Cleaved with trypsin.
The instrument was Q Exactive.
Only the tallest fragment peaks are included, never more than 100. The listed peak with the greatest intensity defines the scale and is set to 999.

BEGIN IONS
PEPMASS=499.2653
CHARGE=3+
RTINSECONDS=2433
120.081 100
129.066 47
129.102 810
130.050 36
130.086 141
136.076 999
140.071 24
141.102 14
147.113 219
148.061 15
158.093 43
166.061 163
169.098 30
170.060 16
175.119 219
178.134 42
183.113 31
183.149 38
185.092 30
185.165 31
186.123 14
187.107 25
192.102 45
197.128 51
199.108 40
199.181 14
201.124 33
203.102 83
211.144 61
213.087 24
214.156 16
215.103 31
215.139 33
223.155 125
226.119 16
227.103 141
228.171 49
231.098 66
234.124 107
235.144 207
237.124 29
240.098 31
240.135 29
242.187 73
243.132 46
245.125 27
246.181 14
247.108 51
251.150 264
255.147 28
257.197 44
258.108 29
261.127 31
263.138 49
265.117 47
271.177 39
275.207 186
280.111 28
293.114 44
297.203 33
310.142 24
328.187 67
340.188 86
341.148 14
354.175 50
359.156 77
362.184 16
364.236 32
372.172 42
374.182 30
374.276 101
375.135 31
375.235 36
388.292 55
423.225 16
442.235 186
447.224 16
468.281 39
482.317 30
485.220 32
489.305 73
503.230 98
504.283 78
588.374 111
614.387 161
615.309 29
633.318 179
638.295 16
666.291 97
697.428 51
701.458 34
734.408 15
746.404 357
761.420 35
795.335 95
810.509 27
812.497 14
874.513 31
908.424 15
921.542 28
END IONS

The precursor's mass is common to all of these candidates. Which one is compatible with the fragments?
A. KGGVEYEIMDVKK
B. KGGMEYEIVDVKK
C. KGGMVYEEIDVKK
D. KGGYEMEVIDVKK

Option B.

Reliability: 99%
Interpreted peaks: 147.11 is y1 +K, 275.21 is y2 +K, 374.28 is y3 +V, 489.31 is y4 +D, 588.37 is y5 +V, 701.46 is y6 +I, 186.12 is b2 +KG, 374.18 is b4 +GM, 503.23 is b5 +E, 666.29 is b6 +Y, 795.34 is b7 +E, 908.42 is b8 +I, 129.10 is y1-H2O, 130.09 is y1-NH3, 257.20 is y2-H2O, 812.50 is y7-H2O, 169.10 is b2-NH3, 226.12 is b3-NH3, 485.22 is b5-H2O, 638.30 is a6, 328.19 is int(IVD), 375.14 is int(GGME), 136.08 is imm(Y)